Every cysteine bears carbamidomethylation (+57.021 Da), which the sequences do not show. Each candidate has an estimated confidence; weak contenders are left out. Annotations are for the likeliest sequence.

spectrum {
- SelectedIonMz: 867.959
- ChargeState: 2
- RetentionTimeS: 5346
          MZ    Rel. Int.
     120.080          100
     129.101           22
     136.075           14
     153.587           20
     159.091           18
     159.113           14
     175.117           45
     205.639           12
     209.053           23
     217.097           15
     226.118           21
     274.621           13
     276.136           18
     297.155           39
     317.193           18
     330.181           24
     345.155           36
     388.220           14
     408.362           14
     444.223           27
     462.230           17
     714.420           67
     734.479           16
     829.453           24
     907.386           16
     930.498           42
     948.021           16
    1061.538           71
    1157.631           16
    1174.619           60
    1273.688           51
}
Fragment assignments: 175.117 y1 +R, 317.193 y3 +AA, 714.420 y7, 829.453 y8 +D, 930.498 y9 +T, 1061.538 y10 +M, 1174.619 y11 +L, 1273.688 y12 +V, 276.136 b3 +GAF, 462.230 b5 +SV, 345.155 b4-H2O, 444.223 b5-H2O, 120.080 imm. F
ID: GAFSVVLMTDNGLIAAR
Estimated confidence: high, 99%
PTMs: none; Formula: C76H127N21O23S; Calculated mass: 1733.9134 Da; Share of listed intensity explained: 64%; Bonds covered: 9 of 16; Species: Nitrospira moscoviensis; Measured neutral mass: 1733.903 Da

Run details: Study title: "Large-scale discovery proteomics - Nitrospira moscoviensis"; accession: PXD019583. The sample under study is from Nitrospira moscoviensis. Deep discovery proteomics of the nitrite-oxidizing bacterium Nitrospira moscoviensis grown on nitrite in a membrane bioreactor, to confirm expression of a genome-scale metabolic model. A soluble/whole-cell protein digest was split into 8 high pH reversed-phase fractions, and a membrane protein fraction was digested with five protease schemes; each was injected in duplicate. The sample: run type: fraction series; strain: M-1; genome: NZ_CP011801.1; material: cells; medium: NOB mineral salts medium with nitrite; setting: membrane bioreactor, steady state; extract: soluble protein fraction, high pH reversed-phase fractionated; fraction: high pH fraction 8. The peptides come from proteins digested with trypsin. Data were collected on Q Exactive.